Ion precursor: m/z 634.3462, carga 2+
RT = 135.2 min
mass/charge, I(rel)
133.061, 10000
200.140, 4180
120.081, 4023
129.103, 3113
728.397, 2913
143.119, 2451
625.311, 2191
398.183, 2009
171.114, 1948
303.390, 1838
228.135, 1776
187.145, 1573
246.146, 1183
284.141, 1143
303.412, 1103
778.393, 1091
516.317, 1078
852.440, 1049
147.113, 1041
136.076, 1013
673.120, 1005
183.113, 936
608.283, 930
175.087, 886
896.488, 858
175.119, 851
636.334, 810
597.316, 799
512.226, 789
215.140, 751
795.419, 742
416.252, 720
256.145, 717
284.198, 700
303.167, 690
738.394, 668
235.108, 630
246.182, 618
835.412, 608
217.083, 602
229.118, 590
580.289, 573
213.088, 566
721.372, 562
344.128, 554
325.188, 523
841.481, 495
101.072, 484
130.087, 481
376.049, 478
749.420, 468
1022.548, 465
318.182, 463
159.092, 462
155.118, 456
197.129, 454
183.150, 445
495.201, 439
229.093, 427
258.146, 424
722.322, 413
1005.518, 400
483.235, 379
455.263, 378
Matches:
- NLPWNGGIIGLN 0.99
Chemical formula: C58H90N16O16
Calculated monoisotopic mass: 1266.6721 Da
Matched intensity: 42%
Observed mass: 1266.678 Da
Residues whose order the peaks leave open: N1-L2, W4-N5, G6-I8
Annotation:
- 133.061: y1
- 159.092: imm(W)
- 200.140: a2
- 228.135: b2
- 229.093: int NGG
- 229.118: y2-17
- 246.146: y2
- 284.198: int GII
- 303.167: y3
- 325.188: b3
- 398.183: int PWN
- 416.252: y4
- 512.226: int PWNGG
- 597.316: a5
- 608.283: b5-17
- 625.311: b5
- 722.322: b7-17
- 835.412: b8-17
- 852.440: b8
- 1005.518: b10-17
- 1022.548: b10

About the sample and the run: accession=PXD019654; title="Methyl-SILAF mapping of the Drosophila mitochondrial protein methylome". The specimen is from Drosophila melanogaster. The digest was prepared with trypsin. Ions fragmented via HCD.